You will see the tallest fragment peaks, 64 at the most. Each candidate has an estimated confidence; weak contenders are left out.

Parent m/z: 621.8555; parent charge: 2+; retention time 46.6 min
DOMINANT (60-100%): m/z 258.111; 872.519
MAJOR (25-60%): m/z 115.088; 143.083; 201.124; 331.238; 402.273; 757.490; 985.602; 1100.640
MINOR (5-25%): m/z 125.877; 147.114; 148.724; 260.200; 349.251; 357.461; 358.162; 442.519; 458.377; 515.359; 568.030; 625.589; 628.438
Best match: AADLDELLAALK (prob. 99%)
Chemical formula: C55H95N13O19
Theoretical neutral mass: 1241.6867 Da
Explained intensity: 77%
Cleavages seen: 10 of 11
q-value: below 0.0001
Precursor neutral mass: 1241.696 Da
Order not fixed by the main ion series: none
What each peak is:
ion	m/z
y1	147.114
y2	260.200
y3	331.238
y4	402.273
y5	515.359
y6	628.438
y7	757.490
y8	872.519
y9	985.602
y10	1100.640
b2	143.083
b3	258.111
a2	115.088
int LDE	358.162

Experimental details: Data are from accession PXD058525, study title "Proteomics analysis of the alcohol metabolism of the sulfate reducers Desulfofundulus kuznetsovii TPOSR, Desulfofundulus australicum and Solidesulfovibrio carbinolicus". Proteins were digested with trypsin. These are HCD spectra acquired on Orbitrap Exploris 480.